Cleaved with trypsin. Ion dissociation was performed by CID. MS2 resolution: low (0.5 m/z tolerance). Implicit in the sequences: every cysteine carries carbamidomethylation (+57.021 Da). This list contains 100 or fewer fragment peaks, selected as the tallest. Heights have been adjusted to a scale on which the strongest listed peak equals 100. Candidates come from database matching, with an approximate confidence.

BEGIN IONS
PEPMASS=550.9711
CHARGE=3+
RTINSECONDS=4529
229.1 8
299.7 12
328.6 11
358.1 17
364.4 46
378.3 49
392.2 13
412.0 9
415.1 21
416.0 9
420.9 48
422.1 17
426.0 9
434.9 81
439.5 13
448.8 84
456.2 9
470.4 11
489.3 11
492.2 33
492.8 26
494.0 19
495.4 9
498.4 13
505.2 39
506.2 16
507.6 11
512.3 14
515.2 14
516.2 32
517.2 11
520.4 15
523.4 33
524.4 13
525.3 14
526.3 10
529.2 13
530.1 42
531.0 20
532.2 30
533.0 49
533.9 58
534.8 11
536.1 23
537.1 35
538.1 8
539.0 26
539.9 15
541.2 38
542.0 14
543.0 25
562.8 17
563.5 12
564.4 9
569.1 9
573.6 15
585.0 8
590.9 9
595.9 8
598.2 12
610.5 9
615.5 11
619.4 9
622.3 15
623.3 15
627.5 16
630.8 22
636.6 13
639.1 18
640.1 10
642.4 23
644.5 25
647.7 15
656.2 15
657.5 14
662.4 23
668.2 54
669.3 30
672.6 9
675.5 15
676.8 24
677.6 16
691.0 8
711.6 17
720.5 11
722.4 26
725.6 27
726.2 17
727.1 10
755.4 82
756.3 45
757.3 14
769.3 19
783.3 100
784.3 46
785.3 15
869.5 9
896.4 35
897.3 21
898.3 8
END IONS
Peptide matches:
  ISRIWVLDYFGGPK: firm, 99%
Formula: C80H119N19O19
Explained intensity: 36%
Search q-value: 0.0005
Observed mass: 1649.891 Da
Interpreted peaks:
mz,ion
358.1,y(4)
505.2,y(5)
668.2,y(6)
783.3,y(7)
392.2,y(7)^2
896.4,y(8)
448.8,y(8)^2
498.4,y(9)^2
769.3,y(13)^2
755.4,b(6)
378.3,b(6)^2
434.9,b(7)^2
492.2,b(8)^2
647.7,y(11)^2 or b(10)^2
506.2,y(5) isotope
669.3,y(6) isotope
756.3,b(6) isotope
784.3,y(7) isotope
897.3,y(8) isotope